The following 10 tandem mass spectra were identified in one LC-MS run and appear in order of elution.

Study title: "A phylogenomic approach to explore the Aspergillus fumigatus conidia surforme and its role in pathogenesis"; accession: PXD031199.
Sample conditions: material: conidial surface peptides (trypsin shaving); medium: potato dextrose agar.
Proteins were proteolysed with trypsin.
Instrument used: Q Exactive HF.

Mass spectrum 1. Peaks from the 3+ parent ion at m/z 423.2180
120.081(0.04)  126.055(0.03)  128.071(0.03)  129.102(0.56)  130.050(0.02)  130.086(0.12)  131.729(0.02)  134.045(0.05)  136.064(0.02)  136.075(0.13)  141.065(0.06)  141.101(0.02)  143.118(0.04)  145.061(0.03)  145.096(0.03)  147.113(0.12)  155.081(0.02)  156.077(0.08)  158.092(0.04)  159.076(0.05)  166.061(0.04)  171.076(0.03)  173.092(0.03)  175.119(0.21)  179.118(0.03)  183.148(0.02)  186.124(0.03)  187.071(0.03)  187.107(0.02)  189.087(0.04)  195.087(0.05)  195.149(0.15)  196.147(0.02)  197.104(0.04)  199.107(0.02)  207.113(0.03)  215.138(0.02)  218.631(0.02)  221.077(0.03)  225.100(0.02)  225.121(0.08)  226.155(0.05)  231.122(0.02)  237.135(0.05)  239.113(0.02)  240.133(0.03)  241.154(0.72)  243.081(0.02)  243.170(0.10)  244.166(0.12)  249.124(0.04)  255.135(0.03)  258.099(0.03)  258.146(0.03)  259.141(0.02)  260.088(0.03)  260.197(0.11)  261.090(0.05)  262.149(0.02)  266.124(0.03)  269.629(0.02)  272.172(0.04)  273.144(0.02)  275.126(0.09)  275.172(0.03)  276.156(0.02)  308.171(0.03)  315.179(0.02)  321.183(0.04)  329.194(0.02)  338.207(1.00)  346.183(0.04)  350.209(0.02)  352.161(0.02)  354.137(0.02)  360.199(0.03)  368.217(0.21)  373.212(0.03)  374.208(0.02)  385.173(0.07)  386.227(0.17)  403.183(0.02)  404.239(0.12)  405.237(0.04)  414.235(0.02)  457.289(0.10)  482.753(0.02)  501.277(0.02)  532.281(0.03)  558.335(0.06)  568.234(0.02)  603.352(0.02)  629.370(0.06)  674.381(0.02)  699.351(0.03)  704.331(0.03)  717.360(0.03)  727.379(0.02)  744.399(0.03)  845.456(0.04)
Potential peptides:
#1 ADVHTDATGRPK	strong
Formula: C52H86N18O19
Residues the ladder does not order: A1-D2, V3-H4, G9-R10
Marked peaks:
129.102: y(1)-H2O
130.086: y(1)-NH3
147.113: y(1)
159.076: a(2)
187.071: b(2)
226.155: y(2)-H2O
244.166: y(2)
258.146: a(3)
457.289: y(4)
482.753: y(9)-H2O^2
532.281: y(10)-H2O^2
558.335: y(5)
629.370: y(6)
727.379: y(7)-NH3
744.399: y(7)
845.456: y(8)

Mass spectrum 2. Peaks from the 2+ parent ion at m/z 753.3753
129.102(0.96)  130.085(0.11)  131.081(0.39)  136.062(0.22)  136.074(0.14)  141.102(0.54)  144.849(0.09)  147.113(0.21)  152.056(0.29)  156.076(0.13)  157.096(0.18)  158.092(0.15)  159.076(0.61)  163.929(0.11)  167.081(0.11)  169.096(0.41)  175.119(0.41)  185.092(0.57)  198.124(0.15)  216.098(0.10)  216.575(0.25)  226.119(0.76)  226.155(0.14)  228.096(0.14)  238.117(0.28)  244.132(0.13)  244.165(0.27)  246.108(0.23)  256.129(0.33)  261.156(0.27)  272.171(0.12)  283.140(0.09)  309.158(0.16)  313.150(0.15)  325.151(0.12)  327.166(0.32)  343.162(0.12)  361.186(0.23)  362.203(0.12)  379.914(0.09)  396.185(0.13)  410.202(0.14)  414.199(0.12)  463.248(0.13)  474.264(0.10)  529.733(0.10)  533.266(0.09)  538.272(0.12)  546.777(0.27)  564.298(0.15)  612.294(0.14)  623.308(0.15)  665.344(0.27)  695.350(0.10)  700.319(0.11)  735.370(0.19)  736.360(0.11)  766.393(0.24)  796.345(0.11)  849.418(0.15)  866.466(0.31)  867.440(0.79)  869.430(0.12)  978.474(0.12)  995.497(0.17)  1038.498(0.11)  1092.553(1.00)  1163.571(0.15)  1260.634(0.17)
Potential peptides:
#1 SASPAPQTTTTTTNK	very strong
Formula: C61H104N18O26
Residues the ladder does not order: S1-A2
Marked peaks:
129.102: y(1)-H2O
130.085: y(1)-NH3
131.081: a(2)
141.102: internal-PA-CO
147.113: y(1)
157.096: internal-SP-CO
159.076: b(2)
167.081: internal-SP-H2O
169.096: internal-PA
185.092: internal-SP
198.124: internal-PQ-CO
216.098: internal-TN
226.119: internal-PQ
228.096: b(3)-H2O
238.117: internal-ASP-H2O
244.132: y(2)-NH3
246.108: b(3)
256.129: internal-ASP
261.156: y(2)
325.151: b(4)-H2O
327.166: internal-PQT
343.162: b(4)
362.203: y(3)
396.185: b(5)-H2O
414.199: b(5)
463.248: y(4)
546.777: y(10)^2
564.298: y(5)
665.344: y(6)
766.393: y(7)
867.440: y(8)
978.474: y(9)-NH3
995.497: y(9)
1092.553: y(10)
1260.634: y(12)

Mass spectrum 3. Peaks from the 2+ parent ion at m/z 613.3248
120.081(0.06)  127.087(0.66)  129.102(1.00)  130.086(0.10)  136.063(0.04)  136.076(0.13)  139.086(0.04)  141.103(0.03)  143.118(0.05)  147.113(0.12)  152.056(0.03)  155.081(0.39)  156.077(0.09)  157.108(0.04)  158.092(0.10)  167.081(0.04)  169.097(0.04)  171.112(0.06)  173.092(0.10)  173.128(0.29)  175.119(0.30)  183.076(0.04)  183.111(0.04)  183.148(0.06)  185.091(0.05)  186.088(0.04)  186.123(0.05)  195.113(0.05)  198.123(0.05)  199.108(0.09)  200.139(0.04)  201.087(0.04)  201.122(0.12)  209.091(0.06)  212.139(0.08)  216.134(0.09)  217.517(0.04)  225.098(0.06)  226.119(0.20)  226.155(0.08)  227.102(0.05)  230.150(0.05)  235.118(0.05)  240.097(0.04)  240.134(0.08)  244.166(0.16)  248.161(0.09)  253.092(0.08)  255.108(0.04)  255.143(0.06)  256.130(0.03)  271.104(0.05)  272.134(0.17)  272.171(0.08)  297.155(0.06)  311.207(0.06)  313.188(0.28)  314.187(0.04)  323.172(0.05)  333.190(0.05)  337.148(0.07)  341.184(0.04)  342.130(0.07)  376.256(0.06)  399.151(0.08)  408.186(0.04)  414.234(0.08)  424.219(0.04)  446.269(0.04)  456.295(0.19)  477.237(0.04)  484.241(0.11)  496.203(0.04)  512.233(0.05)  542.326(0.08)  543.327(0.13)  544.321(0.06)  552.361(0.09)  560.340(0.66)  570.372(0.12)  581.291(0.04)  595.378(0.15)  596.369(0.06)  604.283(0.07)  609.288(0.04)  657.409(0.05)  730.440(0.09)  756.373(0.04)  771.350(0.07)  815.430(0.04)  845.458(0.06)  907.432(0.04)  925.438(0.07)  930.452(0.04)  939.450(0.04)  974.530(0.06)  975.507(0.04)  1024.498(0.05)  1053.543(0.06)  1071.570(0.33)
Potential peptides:
#1 GPPEDGIPSKTK	very strong
Formula: C53H88N14O19
Residues the ladder does not order: G1-P2, P3-D5, G6-I7, P8-S9
Marked peaks:
127.087: a(2)
129.102: y(1)-H2O
130.086: y(1)-NH3
147.113: y(1)
155.081: b(2)
230.150: y(2)-H2O
248.161: y(2)
313.188: internal-PSK
342.130: internal-PED
376.256: y(3)
399.151: internal-PEDG
414.234: y(8)-H2O^2
496.203: b(5)
512.233: internal-PEDGI
542.326: y(5)-H2O
560.340: y(5)
609.288: internal-PPEDGI
730.440: y(7)
1071.570: y(10)

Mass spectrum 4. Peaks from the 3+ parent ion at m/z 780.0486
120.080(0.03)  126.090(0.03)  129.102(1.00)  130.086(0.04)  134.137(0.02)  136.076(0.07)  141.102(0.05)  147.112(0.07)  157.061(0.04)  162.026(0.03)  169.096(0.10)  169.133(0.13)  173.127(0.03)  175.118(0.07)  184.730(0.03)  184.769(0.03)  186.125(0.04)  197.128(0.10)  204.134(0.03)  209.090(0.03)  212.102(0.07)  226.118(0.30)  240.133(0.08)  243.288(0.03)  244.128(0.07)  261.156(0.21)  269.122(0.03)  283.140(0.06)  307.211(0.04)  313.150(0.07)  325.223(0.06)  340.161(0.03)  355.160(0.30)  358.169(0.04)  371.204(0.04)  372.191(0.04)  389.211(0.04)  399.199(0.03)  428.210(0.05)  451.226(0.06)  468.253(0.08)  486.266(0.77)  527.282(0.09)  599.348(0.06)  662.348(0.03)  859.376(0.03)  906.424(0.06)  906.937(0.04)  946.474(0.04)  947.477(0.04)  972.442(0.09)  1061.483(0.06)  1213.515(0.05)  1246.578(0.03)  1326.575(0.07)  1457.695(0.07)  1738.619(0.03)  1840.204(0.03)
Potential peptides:
#1 SDKPVPAADPNGKDSMEIPQGGK	very strong
Formula: C98H160N28O36S
Residues the ladder does not order: S1-P4, P6-D9, P10-K13, S15-E17
Marked peaks:
129.102: y(1)-H2O
130.086: y(1)-NH3
147.112: y(1)
186.125: y(2)-H2O
204.134: y(2)
240.133: internal-PAA
244.128: y(3)-NH3
261.156: y(3)
269.122: internal-PNG
283.140: internal-PQG
313.150: b(3)-H2O
325.223: internal-KPV
340.161: internal-PQGG
355.160: internal-PAAD
371.204: y(4)-H2O
372.191: y(4)-NH3
389.211: y(4)
428.210: b(4)
486.266: y(5)
527.282: b(5)
599.348: y(6)
906.424: y(18)^2
946.474: y(9)
947.477: y(9) isotope
1061.483: y(10)
1457.695: y(14)

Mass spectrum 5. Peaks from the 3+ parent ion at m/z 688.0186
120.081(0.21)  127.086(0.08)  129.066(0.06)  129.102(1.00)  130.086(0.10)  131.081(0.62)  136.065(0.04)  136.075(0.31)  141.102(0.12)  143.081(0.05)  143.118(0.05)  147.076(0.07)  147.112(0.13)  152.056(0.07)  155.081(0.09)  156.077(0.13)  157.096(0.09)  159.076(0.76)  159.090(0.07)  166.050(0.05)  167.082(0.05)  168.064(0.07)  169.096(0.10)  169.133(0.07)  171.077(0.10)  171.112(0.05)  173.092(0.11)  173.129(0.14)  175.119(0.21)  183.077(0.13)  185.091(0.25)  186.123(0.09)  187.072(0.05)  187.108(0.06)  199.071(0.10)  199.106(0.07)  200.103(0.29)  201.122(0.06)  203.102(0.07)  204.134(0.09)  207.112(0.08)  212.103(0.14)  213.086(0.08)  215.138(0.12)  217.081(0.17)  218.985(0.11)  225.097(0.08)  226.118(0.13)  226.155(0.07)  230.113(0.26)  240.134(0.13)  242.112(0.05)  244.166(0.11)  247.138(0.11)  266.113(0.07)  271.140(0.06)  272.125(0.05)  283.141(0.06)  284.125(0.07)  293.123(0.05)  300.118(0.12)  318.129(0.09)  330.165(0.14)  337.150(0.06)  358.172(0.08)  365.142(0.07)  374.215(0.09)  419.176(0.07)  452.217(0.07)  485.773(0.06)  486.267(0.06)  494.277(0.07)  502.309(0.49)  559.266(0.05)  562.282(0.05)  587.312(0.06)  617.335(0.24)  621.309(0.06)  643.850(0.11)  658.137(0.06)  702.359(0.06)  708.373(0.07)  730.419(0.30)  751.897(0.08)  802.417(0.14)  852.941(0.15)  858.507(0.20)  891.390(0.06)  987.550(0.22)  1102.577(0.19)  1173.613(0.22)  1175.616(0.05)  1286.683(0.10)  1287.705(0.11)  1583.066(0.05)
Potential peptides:
#1 SAAQTTSELADEKLDKQAR	very strong
Formula: C84H144N26O34
Residues the ladder does not order: S1-A2, Q17-A18
Marked peaks:
131.081: a(2)
159.076: b(2)
175.119: y(1)
212.103: b(3)-H2O
230.113: b(3)
271.140: internal-AAQ
300.118: internal-TSE-H2O
318.129: internal-TSE
330.165: internal-SEL
358.172: b(4)
374.215: y(3)
419.176: internal-TTSE
485.773: y(8)-NH3^2
494.277: y(8)^2
502.309: y(4)
587.312: y(10)^2
617.335: y(5)
643.850: y(11)^2
708.373: y(12)^2
730.419: y(6)
751.897: y(13)^2
802.417: y(14)^2
852.941: y(15)^2
858.507: y(7)
987.550: y(8)
1102.577: y(9)
1173.613: y(10)
1286.683: y(11)

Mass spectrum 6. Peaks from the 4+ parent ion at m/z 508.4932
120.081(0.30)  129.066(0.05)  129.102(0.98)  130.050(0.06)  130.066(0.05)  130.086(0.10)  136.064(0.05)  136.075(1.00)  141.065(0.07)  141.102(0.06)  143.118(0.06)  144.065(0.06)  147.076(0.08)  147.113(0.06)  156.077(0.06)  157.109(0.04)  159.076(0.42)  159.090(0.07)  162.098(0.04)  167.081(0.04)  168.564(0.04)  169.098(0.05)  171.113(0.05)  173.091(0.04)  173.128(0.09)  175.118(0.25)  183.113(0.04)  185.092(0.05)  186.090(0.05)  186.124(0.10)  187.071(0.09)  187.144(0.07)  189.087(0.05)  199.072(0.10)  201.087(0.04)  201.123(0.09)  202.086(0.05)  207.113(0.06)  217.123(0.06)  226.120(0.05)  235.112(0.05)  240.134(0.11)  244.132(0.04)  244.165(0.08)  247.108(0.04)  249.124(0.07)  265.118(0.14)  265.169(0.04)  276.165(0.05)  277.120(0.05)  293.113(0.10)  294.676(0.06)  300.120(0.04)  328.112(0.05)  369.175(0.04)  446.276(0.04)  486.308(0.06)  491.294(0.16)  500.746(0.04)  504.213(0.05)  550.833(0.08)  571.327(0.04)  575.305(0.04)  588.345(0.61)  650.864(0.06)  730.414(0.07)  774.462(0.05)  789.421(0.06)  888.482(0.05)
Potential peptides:
#1 DAYEFEKEMDGKPSKTR	strong
Formula: C87H135N23O31S
Residues the ladder does not order: D1-A2, Y3-M9, D10-K12, S14-K15
Marked peaks:
120.081: immonium F
136.075: immonium Y
157.109: y(1)-H2O
159.076: a(2)
167.081: internal-PS-H2O
175.118: y(1)
185.092: internal-PS
186.124: internal-GK
187.071: b(2)
249.124: internal-EF-CO
265.118: internal-YE-CO
276.165: y(2)
277.120: internal-EF
293.113: internal-YE
294.676: y(5)^2
491.294: y(4)
504.213: internal-KEMD
588.345: y(5)
888.482: y(8)

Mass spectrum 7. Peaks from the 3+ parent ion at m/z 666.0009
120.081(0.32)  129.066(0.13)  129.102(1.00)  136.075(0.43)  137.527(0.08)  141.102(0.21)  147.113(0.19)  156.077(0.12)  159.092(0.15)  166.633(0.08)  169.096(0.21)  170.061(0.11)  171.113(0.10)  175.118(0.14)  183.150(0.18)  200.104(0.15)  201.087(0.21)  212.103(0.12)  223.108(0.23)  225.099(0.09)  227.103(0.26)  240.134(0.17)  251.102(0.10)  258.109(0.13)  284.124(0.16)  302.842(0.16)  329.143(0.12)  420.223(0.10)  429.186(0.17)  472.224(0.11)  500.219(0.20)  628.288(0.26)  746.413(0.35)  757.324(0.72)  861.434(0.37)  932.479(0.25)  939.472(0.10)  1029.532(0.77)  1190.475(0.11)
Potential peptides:
#1 SGFHAGAEPLPADESLRKGG	strong
Formula: C86H134N26O29
Residues the ladder does not order: S1-H4, G6-A7, P9-L10, E14-G20
Marked peaks:
120.081: immonium F
200.104: internal-AGA
258.109: internal-GAE
284.124: internal-PAD
329.143: internal-AGAE
429.186: b(4)
500.219: b(5)
628.288: b(7)
746.413: y(7)
757.324: b(8)
861.434: y(8)
932.479: y(9)
1029.532: y(10)

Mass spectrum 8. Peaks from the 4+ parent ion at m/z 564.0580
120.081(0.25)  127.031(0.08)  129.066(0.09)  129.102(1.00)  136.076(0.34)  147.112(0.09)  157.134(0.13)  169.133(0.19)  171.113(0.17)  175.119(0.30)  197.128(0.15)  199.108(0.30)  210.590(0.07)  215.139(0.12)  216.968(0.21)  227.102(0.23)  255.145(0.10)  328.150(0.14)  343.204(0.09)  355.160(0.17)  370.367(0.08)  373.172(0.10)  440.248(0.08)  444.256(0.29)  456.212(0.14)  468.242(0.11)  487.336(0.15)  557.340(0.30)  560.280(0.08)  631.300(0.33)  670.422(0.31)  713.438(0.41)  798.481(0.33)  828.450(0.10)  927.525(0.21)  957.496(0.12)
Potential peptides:
#1 KTADGSAPVIEVKEDPELAKR	strong
Formula: C97H165N27O34
Residues the ladder does not order: K1-A7, P8-K13, P16-E17, L18-K20
Marked peaks:
175.119: y(1)
355.160: internal-KED-H2O
373.172: internal-KED
456.212: b(5)-NH3
487.336: y(4)
631.300: b(7)
713.438: y(6)
828.450: y(7)
957.496: y(8)

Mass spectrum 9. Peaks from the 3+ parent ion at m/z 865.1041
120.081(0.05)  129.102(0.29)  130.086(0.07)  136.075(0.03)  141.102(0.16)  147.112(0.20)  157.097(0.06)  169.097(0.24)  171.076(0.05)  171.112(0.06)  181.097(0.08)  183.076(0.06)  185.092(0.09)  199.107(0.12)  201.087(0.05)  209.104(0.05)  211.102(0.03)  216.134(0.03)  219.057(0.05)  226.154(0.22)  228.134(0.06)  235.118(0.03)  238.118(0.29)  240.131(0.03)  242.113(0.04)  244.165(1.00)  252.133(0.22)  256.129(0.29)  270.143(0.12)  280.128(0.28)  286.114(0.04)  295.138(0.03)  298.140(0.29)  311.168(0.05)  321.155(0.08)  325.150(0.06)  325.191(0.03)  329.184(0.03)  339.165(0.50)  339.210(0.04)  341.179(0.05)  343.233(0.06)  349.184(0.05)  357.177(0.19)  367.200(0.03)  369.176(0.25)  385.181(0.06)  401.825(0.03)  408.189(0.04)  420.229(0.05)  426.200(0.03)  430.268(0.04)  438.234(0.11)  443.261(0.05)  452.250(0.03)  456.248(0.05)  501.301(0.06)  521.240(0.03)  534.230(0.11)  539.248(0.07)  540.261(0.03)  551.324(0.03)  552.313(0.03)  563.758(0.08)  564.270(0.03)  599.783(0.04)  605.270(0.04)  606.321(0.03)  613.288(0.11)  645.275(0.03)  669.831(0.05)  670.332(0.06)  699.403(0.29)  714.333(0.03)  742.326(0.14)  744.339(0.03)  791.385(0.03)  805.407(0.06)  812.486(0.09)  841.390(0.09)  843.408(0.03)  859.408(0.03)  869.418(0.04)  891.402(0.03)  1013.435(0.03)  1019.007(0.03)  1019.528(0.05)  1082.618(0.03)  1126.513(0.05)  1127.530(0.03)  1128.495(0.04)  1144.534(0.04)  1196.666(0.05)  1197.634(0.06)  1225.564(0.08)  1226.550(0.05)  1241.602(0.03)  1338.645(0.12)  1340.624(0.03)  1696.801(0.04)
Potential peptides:
#1 (+42.01)-ASPASTPPHSDAHVNGNVLPTASVPK	strong
Formula: C112H177N33O38
Residues the ladder does not order: A1-S2, S5-V14, G16-V18, P20-T21
Marked peaks:
129.102: y(1)-H2O
130.086: y(1)-NH3
147.112: y(1)
183.076: b(2)-H2O
201.087: b(2)
226.154: y(2)-H2O
238.118: internal-SPA-H2O
244.165: y(2)
256.129: internal-SPA
270.143: a(3)
280.128: b(3)-H2O
286.114: internal-NGN
298.140: b(3)
341.179: a(4)
343.233: y(3)
357.177: internal-PAST
369.176: b(4)
385.181: internal-VNGN
430.268: y(4)
501.301: y(5)
534.230: internal-PPHSD
539.248: b(6)-H2O
605.270: internal-PPHSDA
645.275: internal-PHSDAH
699.403: y(7)
812.486: y(8)
1082.618: y(11)
1196.666: y(12)

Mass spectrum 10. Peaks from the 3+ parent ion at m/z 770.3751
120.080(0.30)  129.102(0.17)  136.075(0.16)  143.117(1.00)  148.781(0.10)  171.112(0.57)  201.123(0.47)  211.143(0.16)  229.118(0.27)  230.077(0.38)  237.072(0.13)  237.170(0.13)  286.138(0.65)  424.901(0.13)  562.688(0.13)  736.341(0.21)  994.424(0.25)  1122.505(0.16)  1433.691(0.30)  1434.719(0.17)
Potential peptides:
#1 GLDIDNFTPLTKEEMMARLD	strong
Formula: C99H161N25O34S2
Residues the ladder does not order: G1-L2, I4-T8, P9-T11, M15-D20
Marked peaks:
120.080: immonium F
143.117: a(2)
171.112: b(2)
211.143: internal-PL
229.118: y(2)-H2O
230.077: internal-DN
286.138: b(3)
736.341: y(6)
994.424: y(8)
1122.505: y(9)
1433.691: y(12)